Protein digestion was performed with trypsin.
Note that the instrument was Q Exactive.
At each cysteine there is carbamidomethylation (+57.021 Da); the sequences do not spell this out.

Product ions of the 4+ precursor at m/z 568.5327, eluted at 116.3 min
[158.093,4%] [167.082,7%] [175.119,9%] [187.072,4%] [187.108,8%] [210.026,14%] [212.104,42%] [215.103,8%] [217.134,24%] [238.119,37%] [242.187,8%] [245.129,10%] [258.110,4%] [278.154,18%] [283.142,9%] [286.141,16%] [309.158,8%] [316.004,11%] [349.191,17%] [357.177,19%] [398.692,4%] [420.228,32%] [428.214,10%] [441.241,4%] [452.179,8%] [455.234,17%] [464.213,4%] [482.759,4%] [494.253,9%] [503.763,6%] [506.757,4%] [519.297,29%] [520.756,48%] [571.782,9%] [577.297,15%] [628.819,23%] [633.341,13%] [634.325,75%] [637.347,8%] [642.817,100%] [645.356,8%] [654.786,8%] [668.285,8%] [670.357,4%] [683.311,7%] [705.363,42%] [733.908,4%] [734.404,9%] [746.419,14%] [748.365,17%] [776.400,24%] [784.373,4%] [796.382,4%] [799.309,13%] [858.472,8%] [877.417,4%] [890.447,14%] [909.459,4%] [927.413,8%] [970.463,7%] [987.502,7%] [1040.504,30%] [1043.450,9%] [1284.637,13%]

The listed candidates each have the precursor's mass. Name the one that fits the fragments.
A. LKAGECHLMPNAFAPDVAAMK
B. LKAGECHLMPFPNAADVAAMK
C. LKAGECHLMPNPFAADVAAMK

Option B: LKAGECHLMPFPNAADVAAMK. In terms of matched b and y ions, the counts are 12 for A, 20 for B and 15 for C.

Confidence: very high, 99%
Assigned peaks: 187.07 internal GE | 187.11 internal DV-CO | 212.10 internal PN | 215.10 internal DV | 217.13 internal PF-CO | 242.19 b2 | 245.13 internal PF | 258.11 internal AGE | 278.15 y2 | 283.14 internal PNA | 286.14 internal ADV | 349.19 y3 | 357.18 internal AADV | 398.69 b7++ | 420.23 y4 | 455.23 b8++ | 494.25 y10++ | 519.30 y5 | 520.76 b9++ | 634.33 y6 | 642.82 b11++ | 705.36 y7 | 748.37 b13++ | 776.40 y8 | 796.38 b7 | 890.45 y9 | 909.46 b8 | 970.46 y10-NH3 | 987.50 y10 | 1040.50 b9 | 1284.64 b11